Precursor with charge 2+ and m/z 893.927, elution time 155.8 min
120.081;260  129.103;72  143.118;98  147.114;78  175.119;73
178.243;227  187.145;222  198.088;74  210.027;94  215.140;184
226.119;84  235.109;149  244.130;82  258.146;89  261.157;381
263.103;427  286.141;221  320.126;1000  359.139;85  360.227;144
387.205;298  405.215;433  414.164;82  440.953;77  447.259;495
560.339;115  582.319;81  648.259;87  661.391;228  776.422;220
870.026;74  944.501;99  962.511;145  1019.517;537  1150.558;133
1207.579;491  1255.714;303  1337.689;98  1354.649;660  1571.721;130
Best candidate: FDGIFGMGWDTISVNK
Reliability: almost certain
PTMs: none | Intensity explained: 73% | Source protein: Aspartic protease 3 (asp-3, P55956) | Location: 178-193 | Species: Caenorhabditis elegans | Measured neutral mass: 1785.839 Da | Order not fixed by the main ion series: F1-D2
Identified fragments:
120.081: F immonium
129.103: y1-H2O
147.114: y1
187.145: int(TI-CO)
215.140: int(TI)
235.109: a2
244.130: y2-NH3
261.157: y2
263.103: b2
286.141: int(DGI)
320.126: b3
359.139: int(GWD)
360.227: y3
447.259: y4
560.339: y5
661.391: y6
776.422: y7
944.501: y8-H2O
962.511: y8
1019.517: y9
1150.558: y10
1207.579: y11
1354.649: y12

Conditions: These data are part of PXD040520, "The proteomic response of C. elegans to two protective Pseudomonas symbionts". Derived from Caenorhabditis elegans. The sample: material: whole body; genotype: wild type; treatment: Pseudomonas lurida MYb11; time: 12 h post L4 (young adult); medium: peptone-free medium plates. For digestion, trypsin was used. Mass spectrometer: Orbitrap Fusion Lumos. Fragmentation method: HCD.